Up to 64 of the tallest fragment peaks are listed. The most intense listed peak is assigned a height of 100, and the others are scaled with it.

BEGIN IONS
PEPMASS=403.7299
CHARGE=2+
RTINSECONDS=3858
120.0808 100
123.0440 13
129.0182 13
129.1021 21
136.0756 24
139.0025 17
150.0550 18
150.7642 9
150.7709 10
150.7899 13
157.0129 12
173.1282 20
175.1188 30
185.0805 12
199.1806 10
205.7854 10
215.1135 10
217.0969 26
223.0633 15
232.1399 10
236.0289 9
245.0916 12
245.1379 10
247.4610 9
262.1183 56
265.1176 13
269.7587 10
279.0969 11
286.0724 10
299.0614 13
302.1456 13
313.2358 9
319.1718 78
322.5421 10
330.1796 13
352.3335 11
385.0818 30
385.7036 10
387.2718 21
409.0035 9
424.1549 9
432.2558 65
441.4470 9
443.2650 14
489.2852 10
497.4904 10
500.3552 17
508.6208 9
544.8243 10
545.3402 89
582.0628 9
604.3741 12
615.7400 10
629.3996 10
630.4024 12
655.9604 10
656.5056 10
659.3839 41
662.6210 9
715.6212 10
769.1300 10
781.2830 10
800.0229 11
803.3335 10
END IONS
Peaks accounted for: 175.1188 y1, 232.1399 y2, 319.1718 y3, 432.2558 y4, 545.3402 y5, 659.3839 y6, 262.1183 b2, 215.1135 y2-NH3, 302.1456 y3-NH3, 245.0916 b2-NH3, 120.0808 imm F
Potential peptides:
1. FNLISGR, near certain, 99%
Chemical formula: C36H59N11O10 | Error: +0.8 ppm | Backbone bonds with an ion: 6 of 6 | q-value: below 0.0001 | Protein match: Gamma-tocopherol methyltransferase (tmt1, Q5CB51) | Species: Chlamydomonas reinhardtii | Measured neutral mass: 805.445 Da

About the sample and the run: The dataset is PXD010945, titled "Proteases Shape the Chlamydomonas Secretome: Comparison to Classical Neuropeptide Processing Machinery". This one is from Chlamydomonas reinhardtii. Recorded for this sample: material: soluble secretome of mating gametes; extract: SDS-PAGE gel slice, tryptic digest. For digestion, trypsin was used. The measurements were made on Orbitrap Fusion.